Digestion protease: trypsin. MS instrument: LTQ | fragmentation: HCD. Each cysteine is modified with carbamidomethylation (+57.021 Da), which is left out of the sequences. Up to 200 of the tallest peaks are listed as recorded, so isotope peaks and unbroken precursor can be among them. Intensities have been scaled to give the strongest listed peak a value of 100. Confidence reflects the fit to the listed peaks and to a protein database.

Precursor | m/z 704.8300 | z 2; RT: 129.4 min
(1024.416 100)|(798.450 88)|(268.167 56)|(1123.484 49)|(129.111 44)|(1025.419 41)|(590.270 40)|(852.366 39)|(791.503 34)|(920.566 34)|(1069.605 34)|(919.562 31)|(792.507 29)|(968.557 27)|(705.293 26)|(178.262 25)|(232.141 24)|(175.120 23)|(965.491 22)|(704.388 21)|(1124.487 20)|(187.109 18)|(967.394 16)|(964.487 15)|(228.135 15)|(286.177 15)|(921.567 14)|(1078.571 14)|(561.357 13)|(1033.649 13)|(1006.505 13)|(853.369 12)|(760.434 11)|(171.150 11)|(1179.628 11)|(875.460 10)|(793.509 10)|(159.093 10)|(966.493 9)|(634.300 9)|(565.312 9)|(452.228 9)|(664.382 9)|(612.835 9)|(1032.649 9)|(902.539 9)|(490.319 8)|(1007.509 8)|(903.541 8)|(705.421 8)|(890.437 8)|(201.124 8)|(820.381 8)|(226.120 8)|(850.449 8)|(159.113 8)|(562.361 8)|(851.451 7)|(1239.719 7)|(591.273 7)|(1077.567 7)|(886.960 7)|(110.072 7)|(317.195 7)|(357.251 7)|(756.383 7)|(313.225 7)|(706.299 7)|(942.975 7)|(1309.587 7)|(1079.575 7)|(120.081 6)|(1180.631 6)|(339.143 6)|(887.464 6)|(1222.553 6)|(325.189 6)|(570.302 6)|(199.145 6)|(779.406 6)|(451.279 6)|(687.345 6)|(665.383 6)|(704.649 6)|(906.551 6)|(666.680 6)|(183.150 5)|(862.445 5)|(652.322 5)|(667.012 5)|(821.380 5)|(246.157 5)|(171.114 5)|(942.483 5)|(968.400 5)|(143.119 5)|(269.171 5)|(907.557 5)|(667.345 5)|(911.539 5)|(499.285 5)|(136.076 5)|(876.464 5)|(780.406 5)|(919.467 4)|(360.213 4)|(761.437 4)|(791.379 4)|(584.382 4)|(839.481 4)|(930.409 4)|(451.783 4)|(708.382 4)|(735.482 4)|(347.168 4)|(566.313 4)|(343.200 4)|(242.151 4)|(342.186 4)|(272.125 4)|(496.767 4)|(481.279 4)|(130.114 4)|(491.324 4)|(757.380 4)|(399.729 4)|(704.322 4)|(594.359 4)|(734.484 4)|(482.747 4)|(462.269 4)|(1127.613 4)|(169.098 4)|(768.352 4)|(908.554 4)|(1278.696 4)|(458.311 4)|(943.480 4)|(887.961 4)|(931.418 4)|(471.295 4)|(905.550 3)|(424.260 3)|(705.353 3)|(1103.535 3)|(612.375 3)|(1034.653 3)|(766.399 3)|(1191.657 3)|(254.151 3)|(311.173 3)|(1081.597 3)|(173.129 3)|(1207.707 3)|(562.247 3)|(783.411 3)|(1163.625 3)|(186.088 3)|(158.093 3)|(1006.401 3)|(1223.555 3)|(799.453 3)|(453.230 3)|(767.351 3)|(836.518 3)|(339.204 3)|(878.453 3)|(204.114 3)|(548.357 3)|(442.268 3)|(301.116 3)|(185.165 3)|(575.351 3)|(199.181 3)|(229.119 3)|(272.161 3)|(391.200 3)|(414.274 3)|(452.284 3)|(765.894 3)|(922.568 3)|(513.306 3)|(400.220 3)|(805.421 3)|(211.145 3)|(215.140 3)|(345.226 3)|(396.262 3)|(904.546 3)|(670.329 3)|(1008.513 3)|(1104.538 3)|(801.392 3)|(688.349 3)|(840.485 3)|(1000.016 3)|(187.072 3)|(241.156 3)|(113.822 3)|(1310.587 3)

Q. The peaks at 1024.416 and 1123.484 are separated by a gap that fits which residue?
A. The peaks are 99.068 apart, matching valine (V) with residue mass 99.068.

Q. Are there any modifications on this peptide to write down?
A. Yes, this peptide has deamidation on N8.

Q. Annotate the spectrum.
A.
immonium F 120.081
y1-NH3 158.093
immonium W 159.093
a2 159.113
b2-H2O 169.098
y1 175.120
b2 187.109
y2 232.141
b3-H2O 268.167
b3-H2O+i 269.171
internal VGD 272.125
b3 286.177
internal SVVG 343.200
y3 347.168
a5 414.274
b5-H2O 424.260
b5 442.268
y10^2 562.247
y5 590.270
y5+i 591.273
y7 852.366
y7+i 853.369
y8 967.394
y8+i 968.400
y9-H2O 1006.401
y9 1024.416
y9+i 1025.419
y10 1123.484
y10+i 1124.487
y11 1222.553
y11+i 1223.555
y12 1309.587
y12+i 1310.587

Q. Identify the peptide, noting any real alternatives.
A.
1) VSVVGDFN[Deamidated]GWDGR (high, 98%)